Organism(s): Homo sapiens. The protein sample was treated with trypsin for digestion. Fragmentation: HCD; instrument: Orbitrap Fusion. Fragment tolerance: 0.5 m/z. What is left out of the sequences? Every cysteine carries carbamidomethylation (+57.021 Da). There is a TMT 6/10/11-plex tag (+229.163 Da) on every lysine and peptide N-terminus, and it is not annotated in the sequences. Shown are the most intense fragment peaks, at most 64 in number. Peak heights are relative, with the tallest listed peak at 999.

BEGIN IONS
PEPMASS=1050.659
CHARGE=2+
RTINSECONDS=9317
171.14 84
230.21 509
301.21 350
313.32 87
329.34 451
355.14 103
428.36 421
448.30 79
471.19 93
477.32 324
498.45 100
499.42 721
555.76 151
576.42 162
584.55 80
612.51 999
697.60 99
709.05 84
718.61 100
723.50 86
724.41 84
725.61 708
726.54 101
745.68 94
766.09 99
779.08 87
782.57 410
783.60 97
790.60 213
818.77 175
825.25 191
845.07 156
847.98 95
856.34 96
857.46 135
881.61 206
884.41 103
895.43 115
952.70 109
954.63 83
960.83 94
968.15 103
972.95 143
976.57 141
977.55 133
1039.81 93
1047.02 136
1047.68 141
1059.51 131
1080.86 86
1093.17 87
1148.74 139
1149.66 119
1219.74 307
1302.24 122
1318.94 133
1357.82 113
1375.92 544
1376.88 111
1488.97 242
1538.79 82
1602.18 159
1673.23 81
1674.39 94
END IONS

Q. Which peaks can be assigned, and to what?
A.
m/z 301.21: a1
m/z 329.34: b1
m/z 428.36: b2
m/z 477.32: y2
m/z 499.42: b3
m/z 576.42: y3
m/z 584.55: a4
m/z 612.51: b4
m/z 697.60: a5
m/z 725.61: b5
m/z 726.54: b5 iso1
m/z 782.57: b6
m/z 783.60: b6 iso1
m/z 790.60: y5
m/z 881.61: b7
m/z 952.70: b8
m/z 976.57: y7
m/z 1047.68: y8
m/z 1148.74: y9
m/z 1149.66: y9 iso1
m/z 1219.74: y10
m/z 1318.94: y11
m/z 1357.82: y12-H2O
m/z 1375.92: y12
m/z 1376.88: y12 iso1
m/z 1488.97: y13

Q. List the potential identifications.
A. VVALIGVATAADTLVTK
Probability correct: 99%

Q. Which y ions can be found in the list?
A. y2, y3, y5, y7, y8, y9, y10, y11, y12 and y13.

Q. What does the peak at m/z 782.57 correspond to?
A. At m/z 782.57 the ion is b6, which denotes the first 6 residues (VVALIG), charge 1+.